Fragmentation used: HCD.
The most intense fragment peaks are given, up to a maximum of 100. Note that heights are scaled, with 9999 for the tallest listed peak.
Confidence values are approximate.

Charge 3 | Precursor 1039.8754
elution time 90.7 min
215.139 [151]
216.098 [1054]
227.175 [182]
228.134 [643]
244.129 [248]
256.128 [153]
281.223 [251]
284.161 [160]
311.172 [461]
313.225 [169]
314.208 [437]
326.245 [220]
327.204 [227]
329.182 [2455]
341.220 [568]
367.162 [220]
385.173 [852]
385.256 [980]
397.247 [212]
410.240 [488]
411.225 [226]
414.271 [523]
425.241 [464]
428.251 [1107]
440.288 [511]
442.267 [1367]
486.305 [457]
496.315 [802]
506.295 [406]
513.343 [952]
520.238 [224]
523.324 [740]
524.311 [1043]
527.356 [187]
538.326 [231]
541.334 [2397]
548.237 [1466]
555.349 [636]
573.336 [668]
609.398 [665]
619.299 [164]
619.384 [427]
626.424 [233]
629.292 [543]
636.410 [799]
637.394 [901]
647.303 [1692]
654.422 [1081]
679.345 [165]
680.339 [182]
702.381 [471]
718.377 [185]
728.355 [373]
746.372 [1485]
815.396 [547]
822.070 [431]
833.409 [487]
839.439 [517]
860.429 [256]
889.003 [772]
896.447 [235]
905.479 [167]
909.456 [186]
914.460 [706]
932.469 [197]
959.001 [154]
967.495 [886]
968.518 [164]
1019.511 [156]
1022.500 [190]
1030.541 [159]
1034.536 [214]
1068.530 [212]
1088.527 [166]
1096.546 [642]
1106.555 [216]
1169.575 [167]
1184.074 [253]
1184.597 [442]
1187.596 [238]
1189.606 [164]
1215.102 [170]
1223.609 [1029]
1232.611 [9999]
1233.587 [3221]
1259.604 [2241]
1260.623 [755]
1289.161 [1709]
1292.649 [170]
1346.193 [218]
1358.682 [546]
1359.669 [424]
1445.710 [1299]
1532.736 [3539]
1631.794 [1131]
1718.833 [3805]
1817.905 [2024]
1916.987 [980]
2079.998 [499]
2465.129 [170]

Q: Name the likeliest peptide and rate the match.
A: VLTNLLPGTEYVVSVSSVYEQHESTPLR, 0.99

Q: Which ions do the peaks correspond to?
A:
mz,ion
215.14,internal-LT
216.10,internal-TN
227.18,internal-LL
228.13,internal-NL
256.13,internal-PGT
311.17,internal-LTN-H2O
314.21,b(3)
329.18,internal-LTN
341.22,internal-NLL
385.17,internal-PGTE
385.26,y(3)
410.24,b(4)-H2O
411.23,b(4)-NH3
428.25,b(4)
442.27,internal-LTNL
486.31,y(4)
513.34,a(5)
520.24,internal-VYEQ
523.32,b(5)-H2O
524.31,b(5)-NH3
541.33,b(5)
548.24,internal-PGTEY
573.34,y(5)
626.42,a(6)
636.41,b(6)-H2O
637.39,b(6)-NH3
647.30,internal-PGTEYV
654.42,b(6)
702.38,y(6)
839.44,y(7)
909.46,y(16) 2+
959.00,y(17) 2+
967.50,y(8)
1096.55,y(9)
1184.07,y(21) 2+
1223.61,y(22)-H2O 2+
1232.61,y(22) 2+
1259.60,y(10)
1289.16,y(23) 2+
1358.68,y(11)
1445.71,y(12)
1532.74,y(13)
1631.79,y(14)
1718.83,y(15)
1817.91,y(16)
1916.99,y(17)

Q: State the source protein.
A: Fibronectin (FN1, P02751), residues 1415 to 1442.